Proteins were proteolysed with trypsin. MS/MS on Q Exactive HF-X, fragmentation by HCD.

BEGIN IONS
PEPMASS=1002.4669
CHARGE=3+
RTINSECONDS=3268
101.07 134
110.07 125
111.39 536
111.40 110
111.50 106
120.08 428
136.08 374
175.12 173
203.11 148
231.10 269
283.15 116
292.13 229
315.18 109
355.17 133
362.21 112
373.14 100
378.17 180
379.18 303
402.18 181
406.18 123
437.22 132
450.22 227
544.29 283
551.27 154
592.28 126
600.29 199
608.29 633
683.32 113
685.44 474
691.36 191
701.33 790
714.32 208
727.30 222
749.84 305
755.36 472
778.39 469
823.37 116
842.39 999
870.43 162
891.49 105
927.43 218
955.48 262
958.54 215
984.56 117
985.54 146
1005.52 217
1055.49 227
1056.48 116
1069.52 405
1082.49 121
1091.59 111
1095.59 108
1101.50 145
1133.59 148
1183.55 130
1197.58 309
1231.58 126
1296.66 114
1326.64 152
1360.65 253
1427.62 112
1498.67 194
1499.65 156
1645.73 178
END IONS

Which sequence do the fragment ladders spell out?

Precursor m/z 1002.4669 at 3+ works out to 3004.379 Da neutral mass.

y series | from C-terminus | start H2O + H+ (19.018):
y1 175.12: +156.10 = R
y3 379.18: +204.06 = a gap that could be C + T, or G + M(+15.99)
y4 450.22: +71.04 = A
y5 551.27: +101.05 = T
y6 608.29: +57.02 = G
y7 755.36: +147.07 = F
y8 842.39: +87.03 = S
y9 955.48: +113.09 = L/I
y10 1069.52: +114.04 = N
y11 1197.58: +128.06 = Q
y12 1360.65: +163.07 = Y
Step from the last y ion to MH+: 1644.74 = residues left unassigned

The b ions, taken from the N-terminus, build up from a proton (1.007):
b 437.22: +436.21 = residues left unassigned
b 600.29: +163.07 = Y
b 701.33: +101.04 = T
b 927.43: +226.10 = a gap that could be E + P
b 1055.49: +128.06 = Q
b 1183.55: +128.06 = Q
b 1427.62: +244.07 = a gap that could be D + E, or M(+15.99) + P
b 1498.67: +71.05 = A
b 1645.73: +147.06 = F

Combined: <gap 436.21>YT<gap 226.10>QQ<gap 244.07>AFYQNLSFGTA<gap 204.06>R. These steps give only the mass of each gap. Any L could be I.

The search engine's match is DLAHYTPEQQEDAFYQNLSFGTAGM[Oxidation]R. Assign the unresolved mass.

Gap 436.21 -> DLAH (436.207)
Gap 226.10 -> PE (226.095)
Gap 244.07 -> ED (244.070)
Gap 204.06 -> GM[Oxidation] (204.057)
Whole peptide: calculated 3004.330 Da, measured 3004.379.

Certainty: 99%
Assignments: 101.07 imm. Q; 110.07 imm. H; 120.08 imm. F; 136.08 imm. Y; 175.12 y1; 292.13 int(YQ); 355.17 int(PEQ); 373.14 int(QED); 379.18 y3; 402.18 int(HYT); 406.18 int(YQN); 437.22 b4; 450.22 y4; 544.29 y6-CH4SO; 551.27 y5; 592.28 b10²⁺; 600.29 b5; 608.29 y6; 683.32 b6-H2O; 691.36 y7-CH4SO; 701.33 b6; 714.32 b12²⁺; 727.30 int(PEQQED); 749.84 b13²⁺; 755.36 y7; 778.39 y8-CH4SO; 823.37 b14²⁺; 842.39 y8; 927.43 b8; 955.48 y9; 1005.52 y10-CH4SO; 1055.49 b9; 1069.52 y10; 1082.49 b18²⁺; 1133.59 y11-CH4SO; 1183.55 b10; 1197.58 y11; 1296.66 y12-CH4SO; 1360.65 y12; 1427.62 b12; 1498.67 b13; 1645.73 b14